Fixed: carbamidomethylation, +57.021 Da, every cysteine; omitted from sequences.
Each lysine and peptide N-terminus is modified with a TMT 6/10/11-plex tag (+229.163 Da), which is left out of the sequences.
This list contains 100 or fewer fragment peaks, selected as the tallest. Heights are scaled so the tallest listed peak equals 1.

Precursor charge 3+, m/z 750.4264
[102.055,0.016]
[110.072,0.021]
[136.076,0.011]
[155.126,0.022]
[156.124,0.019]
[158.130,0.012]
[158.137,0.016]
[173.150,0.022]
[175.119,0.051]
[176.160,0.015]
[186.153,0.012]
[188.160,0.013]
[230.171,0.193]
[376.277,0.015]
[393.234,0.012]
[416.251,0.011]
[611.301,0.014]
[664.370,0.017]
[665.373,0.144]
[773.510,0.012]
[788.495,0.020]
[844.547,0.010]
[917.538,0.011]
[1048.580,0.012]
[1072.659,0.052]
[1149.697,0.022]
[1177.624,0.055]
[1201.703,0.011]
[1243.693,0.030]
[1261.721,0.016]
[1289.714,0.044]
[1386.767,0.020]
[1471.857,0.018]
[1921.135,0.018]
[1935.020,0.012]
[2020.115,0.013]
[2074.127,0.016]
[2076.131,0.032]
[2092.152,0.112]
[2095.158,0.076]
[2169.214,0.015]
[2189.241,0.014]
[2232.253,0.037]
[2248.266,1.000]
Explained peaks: 230.17 (cleaved tag), 1177.62 (y7), 1072.66 (b5), 175.12 (y1), 788.50 (y4), 102.06 (imm(E)), 773.51 (b2), 1048.58 (y6), 416.25 (b1), 917.54 (y5), 1201.70 (b6), 844.55 (b3)
Candidates:
#1 WKALDEMEKQQR | high, 90%
Modifications: only the fixed ones
Calculated monoisotopic mass: 2248.2607 Da
Error: -1.5 ppm
Intensity explained: 20%
Bonds covered: 8 of 11
Protein's organism: Homo sapiens
Precursor neutral mass: 2248.257 Da
Order taken from the database: L4-D5, K9-Q11

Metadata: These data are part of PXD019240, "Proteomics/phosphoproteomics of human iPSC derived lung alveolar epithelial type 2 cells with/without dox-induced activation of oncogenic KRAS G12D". The specimen is from Homo sapiens. Sample conditions: strain: iPSC line with NKX2-1 GFP and SFTPC tdTomato reporters; material: iPSC-derived alveolar epithelial type 2 cells; genotype: doxycycline-inducible KRAS G12D in AAVS1; extract: whole proteome; tmt mix: doxycycline vs vehicle. Enzyme used for proteolysis: trypsin. Tandem mass spectra were obtained on Q Exactive HF-X. Fragment peaks have been charge-reduced to 1+ wherever their charge could be determined.